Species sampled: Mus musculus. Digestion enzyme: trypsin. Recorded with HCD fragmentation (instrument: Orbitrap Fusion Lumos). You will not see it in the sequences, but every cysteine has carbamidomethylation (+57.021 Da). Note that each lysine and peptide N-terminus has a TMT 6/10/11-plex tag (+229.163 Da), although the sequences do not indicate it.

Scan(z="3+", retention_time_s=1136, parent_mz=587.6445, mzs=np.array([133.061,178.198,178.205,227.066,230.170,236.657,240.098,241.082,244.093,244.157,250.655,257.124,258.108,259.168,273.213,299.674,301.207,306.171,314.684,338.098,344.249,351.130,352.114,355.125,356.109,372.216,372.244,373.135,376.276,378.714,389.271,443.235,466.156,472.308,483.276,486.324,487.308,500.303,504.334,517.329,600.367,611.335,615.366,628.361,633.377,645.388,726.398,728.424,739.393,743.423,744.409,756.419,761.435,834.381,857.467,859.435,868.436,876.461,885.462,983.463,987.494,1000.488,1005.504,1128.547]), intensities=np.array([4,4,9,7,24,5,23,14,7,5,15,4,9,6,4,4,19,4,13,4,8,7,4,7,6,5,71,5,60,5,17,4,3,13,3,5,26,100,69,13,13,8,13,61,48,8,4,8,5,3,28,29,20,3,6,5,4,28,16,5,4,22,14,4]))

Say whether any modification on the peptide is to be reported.
Modifications to report: none.

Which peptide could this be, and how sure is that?
* AAQQQEDQEQK: almost certain, 99%

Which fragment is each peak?
230.170 tag ion, 240.098 internal QE-H2O, 244.093 internal DQ, 244.157 y2-NH3++, 257.124 internal QQ, 258.108 internal QE, 273.213 a1, 301.207 b1, 344.249 a2, 355.125 internal QED-H2O, 372.216 y4-H2O++, 372.244 b2, 373.135 internal QED, 376.276 y1, 472.308 a3, 483.276 b3-NH3, 486.324 y2-H2O, 487.308 y2-NH3, 500.303 b3, 504.334 y2, 600.367 a4, 611.335 b4-NH3, 615.366 y3-H2O, 628.361 b4, 633.377 y3, 728.424 a5, 739.393 b5-NH3, 743.423 y4-H2O, 744.409 y4-NH3, 756.419 b5, 761.435 y4, 857.467 a6, 859.435 y5-NH3, 868.436 b6-NH3, 876.461 y5, 885.462 b6, 983.463 b7-NH3, 987.494 y6-H2O, 1000.488 b7, 1005.504 y6, 1128.547 b8

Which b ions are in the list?
b1, b2, b3, b4, b5, b6, b7 and b8.

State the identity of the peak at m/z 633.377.
The peak at m/z 633.377 is y3: the last 3 residues (EQK), charge 1+.

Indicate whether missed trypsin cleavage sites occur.
None present.